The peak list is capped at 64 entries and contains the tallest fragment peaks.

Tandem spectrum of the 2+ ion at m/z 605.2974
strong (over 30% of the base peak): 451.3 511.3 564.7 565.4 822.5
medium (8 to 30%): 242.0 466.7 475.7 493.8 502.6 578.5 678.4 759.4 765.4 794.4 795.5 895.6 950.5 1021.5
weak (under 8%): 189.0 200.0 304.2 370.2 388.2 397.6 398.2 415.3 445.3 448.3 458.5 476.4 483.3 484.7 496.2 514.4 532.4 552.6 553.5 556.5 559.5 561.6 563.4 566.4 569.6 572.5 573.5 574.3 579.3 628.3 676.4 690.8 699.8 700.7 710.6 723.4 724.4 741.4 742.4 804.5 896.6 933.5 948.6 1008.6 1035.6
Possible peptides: {"STAQGSNIFER": "confident"}
Molecular formula: C50H80N16O19
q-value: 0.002
Source protein: Syndecan-4 (Sdc4, O35988)
Location: 133-143
Observed mass: 1208.580 Da
Peptide ends: one end was not made by the enzyme
Residues whose order the peaks leave open: S1-T2, N7-I8
Annotated peaks:
ion	m/z
y2	304.2
y3	451.3
y5	678.4
y6	765.4
y7	822.5
y8	950.5
y8++	475.7
y9	1021.5
y9++	511.3
b2	189.0
b4	388.2
b5	445.3
b6	532.4
b8	759.4
b10	1035.6
y7-H2O	804.5
y8-NH3	933.5
y8-H2O++	466.7
b3-H2O	242.0
b4-H2O	370.2
b7-H2O	628.3
b8-H2O	741.4
b8-NH3	742.4

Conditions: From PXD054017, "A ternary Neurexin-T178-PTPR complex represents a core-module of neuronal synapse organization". Organisms in this study: Mus musculus and Rattus norvegicus. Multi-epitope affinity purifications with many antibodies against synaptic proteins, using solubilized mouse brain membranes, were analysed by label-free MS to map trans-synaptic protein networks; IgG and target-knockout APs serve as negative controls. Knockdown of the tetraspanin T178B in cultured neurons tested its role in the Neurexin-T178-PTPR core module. The protein sample was treated with trypsin for digestion. Tandem mass spectra were obtained by CID. Fragments were measured at unit resolution, so match them within 0.5 m/z.